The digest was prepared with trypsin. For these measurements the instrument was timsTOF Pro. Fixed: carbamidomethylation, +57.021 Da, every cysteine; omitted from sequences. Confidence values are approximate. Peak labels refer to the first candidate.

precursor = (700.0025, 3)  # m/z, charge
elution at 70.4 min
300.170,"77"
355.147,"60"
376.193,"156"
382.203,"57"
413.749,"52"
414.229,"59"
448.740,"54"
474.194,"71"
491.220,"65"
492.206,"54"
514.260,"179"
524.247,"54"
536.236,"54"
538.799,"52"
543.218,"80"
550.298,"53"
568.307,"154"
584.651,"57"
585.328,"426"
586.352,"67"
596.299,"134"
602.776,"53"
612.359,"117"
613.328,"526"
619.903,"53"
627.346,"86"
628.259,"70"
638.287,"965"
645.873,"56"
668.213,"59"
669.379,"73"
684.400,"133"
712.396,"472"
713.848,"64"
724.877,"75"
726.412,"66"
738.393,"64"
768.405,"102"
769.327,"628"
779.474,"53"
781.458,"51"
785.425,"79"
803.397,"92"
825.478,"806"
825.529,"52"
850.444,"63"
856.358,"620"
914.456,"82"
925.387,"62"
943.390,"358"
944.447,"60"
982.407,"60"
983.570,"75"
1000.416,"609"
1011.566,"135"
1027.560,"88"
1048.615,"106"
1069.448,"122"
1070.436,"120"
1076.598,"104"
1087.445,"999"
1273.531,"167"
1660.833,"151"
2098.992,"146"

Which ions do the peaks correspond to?
300.170 LW internal
376.193 y3
474.194 y4-NH3
491.220 y4
514.260 b5
596.299 b6-NH3
613.328 b6
628.259 y11-H2O 2+
638.287 y5
684.400 a7
712.396 b7
769.327 y6
825.478 b8
856.358 y7
925.387 y8-H2O
943.390 y8
982.407 y9-H2O
983.570 a9
1000.416 y9
1011.566 b9
1087.445 y10
1273.531 y11

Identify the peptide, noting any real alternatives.
GDKVNVVLWSGSSMFDNSR, probability 99%

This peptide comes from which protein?
Precerebellin-like protein (CBLNL, Q9PT14, Oncorhynchus mykiss), residues 149 to 167; the same sequence is also encoded elsewhere (other genes: 2).

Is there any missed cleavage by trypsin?
1, after K3.

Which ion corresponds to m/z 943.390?
For m/z 943.390, the assignment is y8: the last 8 residues (SSMFDNSR), charge 1+.

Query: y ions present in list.
y3, y4, y5, y6, y7, y8, y9, y10 and y11.